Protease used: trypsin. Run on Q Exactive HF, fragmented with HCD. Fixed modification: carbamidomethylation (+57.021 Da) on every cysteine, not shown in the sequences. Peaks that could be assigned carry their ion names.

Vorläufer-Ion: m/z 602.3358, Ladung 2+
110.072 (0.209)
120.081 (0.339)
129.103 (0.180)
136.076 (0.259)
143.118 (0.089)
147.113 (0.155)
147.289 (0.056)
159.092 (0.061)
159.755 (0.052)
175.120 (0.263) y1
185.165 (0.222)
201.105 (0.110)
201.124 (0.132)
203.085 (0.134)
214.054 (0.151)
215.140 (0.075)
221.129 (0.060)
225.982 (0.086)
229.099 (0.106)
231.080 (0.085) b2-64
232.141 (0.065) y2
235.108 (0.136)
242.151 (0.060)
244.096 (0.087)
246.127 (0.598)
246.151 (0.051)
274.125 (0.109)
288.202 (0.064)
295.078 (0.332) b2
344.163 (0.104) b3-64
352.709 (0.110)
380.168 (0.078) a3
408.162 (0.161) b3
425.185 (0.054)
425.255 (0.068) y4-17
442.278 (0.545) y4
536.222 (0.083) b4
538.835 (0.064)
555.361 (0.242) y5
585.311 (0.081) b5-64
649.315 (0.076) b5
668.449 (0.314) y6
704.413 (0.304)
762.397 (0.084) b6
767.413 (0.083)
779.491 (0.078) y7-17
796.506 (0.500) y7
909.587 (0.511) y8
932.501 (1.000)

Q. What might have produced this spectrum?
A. M[Oxidation]M[Oxidation]IQLLPLGR
Probability: 0.99
Lower-ranked matches: none in contention

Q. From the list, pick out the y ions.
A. y1, y2, y4, y5, y6, y7 and y8.

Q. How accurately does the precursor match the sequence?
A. The calculated m/z comes out at 602.3330, for an error of +4.6 ppm.